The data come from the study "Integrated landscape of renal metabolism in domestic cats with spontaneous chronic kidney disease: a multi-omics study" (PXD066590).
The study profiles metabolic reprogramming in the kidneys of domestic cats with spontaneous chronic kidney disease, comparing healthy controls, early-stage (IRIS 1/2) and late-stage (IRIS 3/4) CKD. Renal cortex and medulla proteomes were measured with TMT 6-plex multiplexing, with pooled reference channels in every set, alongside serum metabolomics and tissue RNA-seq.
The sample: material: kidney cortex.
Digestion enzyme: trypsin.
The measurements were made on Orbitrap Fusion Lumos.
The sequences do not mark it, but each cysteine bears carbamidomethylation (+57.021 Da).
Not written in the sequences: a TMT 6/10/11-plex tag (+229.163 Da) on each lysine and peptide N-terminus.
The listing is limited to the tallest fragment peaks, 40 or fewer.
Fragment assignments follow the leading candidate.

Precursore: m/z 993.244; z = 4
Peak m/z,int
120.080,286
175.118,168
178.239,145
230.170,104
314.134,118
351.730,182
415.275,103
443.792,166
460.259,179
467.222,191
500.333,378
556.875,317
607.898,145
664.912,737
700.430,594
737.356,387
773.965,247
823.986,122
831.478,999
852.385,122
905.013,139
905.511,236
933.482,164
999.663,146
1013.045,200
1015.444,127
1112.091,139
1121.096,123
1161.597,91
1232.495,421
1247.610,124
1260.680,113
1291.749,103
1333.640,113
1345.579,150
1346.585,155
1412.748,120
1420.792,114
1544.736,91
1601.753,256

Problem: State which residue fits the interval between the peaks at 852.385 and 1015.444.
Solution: That is a gap of 163.059, so it matches tyrosine (Y) (residue mass 163.063).

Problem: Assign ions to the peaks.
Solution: 175.118 (y1), 467.222 (y3), 737.356 (y6), 852.385 (y7), 1015.444 (y8), 1232.495 (y10), 1345.579 (y11), 351.730 (b2++), 443.792 (b4++), 999.663 (b5), 500.333 (b5++), 556.875 (b6++), 664.912 (b8++), 700.430 (b9++), 773.965 (b10++), 831.478 (b11++), 905.013 (b12++), 1013.045 (b14++), 1112.091 (b16-NH3++), 120.080 (imm(F)), 230.170 (whole tag), 905.511 (b12++ isotope), 1346.585 (y11 isotope)

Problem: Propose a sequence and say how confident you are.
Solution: KDAILLTDAFDFTDQSLNSALGCYDGNVYER - 99%

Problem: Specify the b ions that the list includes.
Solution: b2, b4, b5, b6, b8, b9, b10, b11, b12 and b14.

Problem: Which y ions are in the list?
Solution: y1, y3, y6, y7, y8, y10 and y11.

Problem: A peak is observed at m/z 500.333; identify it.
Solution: The ion b5++ gives the peak at m/z 500.333; it corresponds to the first 5 residues (KDAIL), charge 2+.

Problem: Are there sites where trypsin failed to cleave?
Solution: After K1; 1 in total.